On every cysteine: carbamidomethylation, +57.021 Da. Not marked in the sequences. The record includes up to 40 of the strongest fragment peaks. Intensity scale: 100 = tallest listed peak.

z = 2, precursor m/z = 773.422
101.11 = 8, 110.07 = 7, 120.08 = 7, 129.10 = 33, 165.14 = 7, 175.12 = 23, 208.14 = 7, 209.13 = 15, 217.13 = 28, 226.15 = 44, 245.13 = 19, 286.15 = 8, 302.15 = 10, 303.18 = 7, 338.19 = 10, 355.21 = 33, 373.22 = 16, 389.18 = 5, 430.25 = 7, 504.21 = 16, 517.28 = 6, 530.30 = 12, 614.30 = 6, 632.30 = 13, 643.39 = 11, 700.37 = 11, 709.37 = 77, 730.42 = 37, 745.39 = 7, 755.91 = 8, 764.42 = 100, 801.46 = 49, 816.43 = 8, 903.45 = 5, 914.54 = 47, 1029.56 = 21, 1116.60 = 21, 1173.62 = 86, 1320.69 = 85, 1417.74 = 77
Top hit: KPFGSDLASLNIQR
Reliability: 50%
Alternatives: KPFGSDLASINIQR (50%)
I/L variants: identical fragment masses.
Fragment assignments for the first candidate: y1 (175.12) | y2 (303.18) | y4 (530.30) | y5 (643.39) | y6 (730.42) | y7 (801.46) | y8 (914.54) | y9 (1029.56) | y10 (1116.60) | y11 (1173.62) | y12 (1320.69) | y13 (1417.74) | y13²⁺ (709.37) | b2 (226.15) | b3 (373.22) | b4 (430.25) | b5 (517.28) | b6 (632.30) | b7 (745.39) | b8 (816.43) | b9 (903.45) | y2-NH3 (286.15) | y13-H2O²⁺ (700.37) | b2-H2O (208.14) | b2-NH3 (209.13) | b3-H2O (355.21) | b6-H2O (614.30) | a1 (101.11) | prec-H2O²⁺ (764.42) | PF-CO internal (217.13) | PF internal (245.13) | PFG internal (302.15) | PFGS internal (389.18) | PFGSD internal (504.21) | immonium F (120.08)

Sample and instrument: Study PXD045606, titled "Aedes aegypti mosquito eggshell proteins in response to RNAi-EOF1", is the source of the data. organism=Aedes aegypti aegypti. Aedes aegypti females were injected with dsRNA against eggshell organizing factor 1 (EOF1) or a firefly luciferase control, then blood fed. Eggshells from mature follicles were isolated and their proteins compared by proteomics to find proteins changed by EOF1 knockdown. Recorded for this sample: material: eggshell from mature ovarian follicles; extract: 6 M guanidine hydrochloride extraction, gel band; time: 4 days after blood meal. For digestion, trypsin was used. Instrument for these spectra: Q Exactive Plus.